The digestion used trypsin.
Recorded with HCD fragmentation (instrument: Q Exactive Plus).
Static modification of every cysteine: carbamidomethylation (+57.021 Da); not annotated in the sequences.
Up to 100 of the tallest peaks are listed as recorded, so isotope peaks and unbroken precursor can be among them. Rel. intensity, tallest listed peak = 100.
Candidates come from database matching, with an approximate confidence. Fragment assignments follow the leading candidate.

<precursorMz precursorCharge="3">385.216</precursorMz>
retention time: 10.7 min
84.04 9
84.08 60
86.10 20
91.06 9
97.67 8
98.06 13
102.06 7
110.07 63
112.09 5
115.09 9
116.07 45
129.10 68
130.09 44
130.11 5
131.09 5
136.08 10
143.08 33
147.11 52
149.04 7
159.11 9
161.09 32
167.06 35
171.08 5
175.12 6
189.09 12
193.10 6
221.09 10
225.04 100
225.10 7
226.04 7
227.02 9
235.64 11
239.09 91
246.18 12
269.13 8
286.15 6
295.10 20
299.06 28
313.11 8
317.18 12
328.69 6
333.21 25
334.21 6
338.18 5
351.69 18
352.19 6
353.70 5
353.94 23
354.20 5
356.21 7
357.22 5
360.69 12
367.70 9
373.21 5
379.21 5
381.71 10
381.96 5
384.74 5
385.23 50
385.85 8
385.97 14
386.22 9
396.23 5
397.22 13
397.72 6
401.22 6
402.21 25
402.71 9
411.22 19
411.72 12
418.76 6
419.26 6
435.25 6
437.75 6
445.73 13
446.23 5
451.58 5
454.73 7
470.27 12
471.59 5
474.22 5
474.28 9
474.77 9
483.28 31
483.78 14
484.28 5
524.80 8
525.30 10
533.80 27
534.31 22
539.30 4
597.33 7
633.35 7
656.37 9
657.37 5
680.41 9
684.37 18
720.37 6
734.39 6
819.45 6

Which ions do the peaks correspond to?
- E-H2O immonium, 84.04
- K-NH3 immonium, 84.08
- L/I immonium, 86.10
- E immonium, 102.06
- H immonium, 110.07
- R-NH3 immonium, 112.09
- y1-H2O, 129.10
- y1-NH3, 130.09
- y1-H2O 13C, 130.11
- y1-NH3 13C, 131.09
- y1, 147.11
- a2, 161.09
- b2-H2O, 171.08
- b2, 189.09
- y4++, 235.64
- y2, 246.18
- b5++, 286.15
- y3, 333.21
- y3 13C, 334.21
- internal LHS, 338.18
- y9+++, 356.21
- p-H2O+++, 379.21
- b7-H2O++, 402.21
- b7-H2O++ 13C, 402.71
- b7++, 411.22
- b7++ 13C, 411.72
- y7++, 418.76
- y7++ 13C, 419.26
- b8-H2O++, 445.73
- b8-H2O++ 13C, 446.23
- b8++, 454.73
- y4, 470.27
- y8-H2O++, 474.28
- y8-H2O++ 13C, 474.77
- y8++, 483.28
- y8++ 13C, 483.78
- y9-H2O++, 524.80
- y9-H2O++ 13C, 525.30
- y9++, 533.80
- internal PLHSV, 534.31
- a6, 656.37
- a6 13C, 657.37
- y6, 680.41
- b6, 684.37

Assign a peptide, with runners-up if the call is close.
STERPLHSVK
Certainty: 99%